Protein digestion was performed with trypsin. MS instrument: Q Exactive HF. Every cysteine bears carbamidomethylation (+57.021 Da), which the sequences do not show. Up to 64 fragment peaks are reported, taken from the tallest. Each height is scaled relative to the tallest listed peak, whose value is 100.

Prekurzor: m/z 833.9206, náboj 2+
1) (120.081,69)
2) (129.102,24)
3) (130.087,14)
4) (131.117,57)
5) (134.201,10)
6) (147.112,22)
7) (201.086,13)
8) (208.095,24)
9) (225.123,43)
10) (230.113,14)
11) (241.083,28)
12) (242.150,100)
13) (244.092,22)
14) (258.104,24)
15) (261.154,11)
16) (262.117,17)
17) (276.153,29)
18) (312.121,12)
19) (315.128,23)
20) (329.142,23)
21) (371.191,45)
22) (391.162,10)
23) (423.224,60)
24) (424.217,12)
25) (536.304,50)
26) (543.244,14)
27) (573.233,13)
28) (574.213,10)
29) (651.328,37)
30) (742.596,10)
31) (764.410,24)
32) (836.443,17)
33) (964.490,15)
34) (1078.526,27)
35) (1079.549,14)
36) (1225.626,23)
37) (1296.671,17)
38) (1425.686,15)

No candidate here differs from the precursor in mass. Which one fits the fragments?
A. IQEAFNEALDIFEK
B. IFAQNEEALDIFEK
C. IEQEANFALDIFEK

Choice A (IQEAFNEALDIFEK). Compare the matched b and y ions: 13 for A, 7 for B and 8 for C.

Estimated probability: 99%
Fragment matches: 120.081 -> immonium F, 129.102 -> y1-H2O, 130.087 -> y1-NH3, 147.112 -> y1, 201.086 -> EA internal, 225.123 -> b2-NH3, 242.150 -> b2, 244.092 -> NE internal, 262.117 -> FN internal, 276.153 -> y2, 315.128 -> NEA internal, 329.142 -> QEA internal, 371.191 -> b3, 391.162 -> FNE internal, 423.224 -> y3, 424.217 -> b4-H2O, 536.304 -> y4, 651.328 -> y5, 764.410 -> y6, 964.490 -> y8, 1078.526 -> y9, 1225.626 -> y10, 1296.671 -> y11, 1425.686 -> y12